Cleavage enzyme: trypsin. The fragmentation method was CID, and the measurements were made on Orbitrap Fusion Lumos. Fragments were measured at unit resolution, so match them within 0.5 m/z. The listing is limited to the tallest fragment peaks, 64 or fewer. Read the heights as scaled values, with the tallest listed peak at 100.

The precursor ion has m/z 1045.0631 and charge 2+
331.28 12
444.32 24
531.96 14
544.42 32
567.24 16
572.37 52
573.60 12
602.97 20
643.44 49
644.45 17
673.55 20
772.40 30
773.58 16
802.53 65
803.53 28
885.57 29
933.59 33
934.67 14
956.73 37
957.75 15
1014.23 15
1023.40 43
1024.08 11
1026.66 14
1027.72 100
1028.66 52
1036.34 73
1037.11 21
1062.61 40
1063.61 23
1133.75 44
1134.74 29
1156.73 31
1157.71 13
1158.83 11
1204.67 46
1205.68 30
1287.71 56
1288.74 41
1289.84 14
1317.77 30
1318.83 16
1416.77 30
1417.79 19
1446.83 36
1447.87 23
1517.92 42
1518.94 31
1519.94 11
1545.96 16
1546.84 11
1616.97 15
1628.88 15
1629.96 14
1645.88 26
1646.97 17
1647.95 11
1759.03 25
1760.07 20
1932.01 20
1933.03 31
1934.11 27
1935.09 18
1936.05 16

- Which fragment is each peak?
  643.44,y6
772.40,y7
885.57,y8
956.73,y9
1027.72,y10
1156.73,y11
1287.71,y12
1416.77,y13
1517.92,y14
1645.88,y15
1759.03,y16
331.28,b1
444.32,b2
572.37,b3
673.55,b4
802.53,b5
933.59,b6
1062.61,b7
1133.75,b8
1204.67,b9
1317.77,b10
1446.83,b11
1545.96,b12
1616.97,b13
1628.88,y15-NH3
544.42,y5 or a3
1036.34,precursor-H2O^2+
773.58,y7 13C
803.53,b5 13C
934.67,b6 13C
957.75,y9 13C
1028.66,y10 13C
1063.61,b7 13C
1134.74,b8 13C
1157.71,y11 13C
1205.68,b9 13C
1288.74,y12 13C
1318.83,b10 13C
1417.79,y13 13C
1447.87,b11 13C
1518.94,y14 13C
1546.84,b12 13C
1629.96,y15-NH3 13C
1646.97,y15 13C
1760.07,y16 13C

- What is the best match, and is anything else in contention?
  {"[TMT6plex]-TLQTEMEAALEVAALNR": "99%"}

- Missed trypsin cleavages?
  There are none.

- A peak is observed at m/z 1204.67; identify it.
  m/z 1204.67 represents b9, namely the first 9 residues (TLQTEMEAA), charge 1+.

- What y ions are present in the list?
  y6, y7, y8, y9, y10, y11, y12, y13, y14, y15 and y16.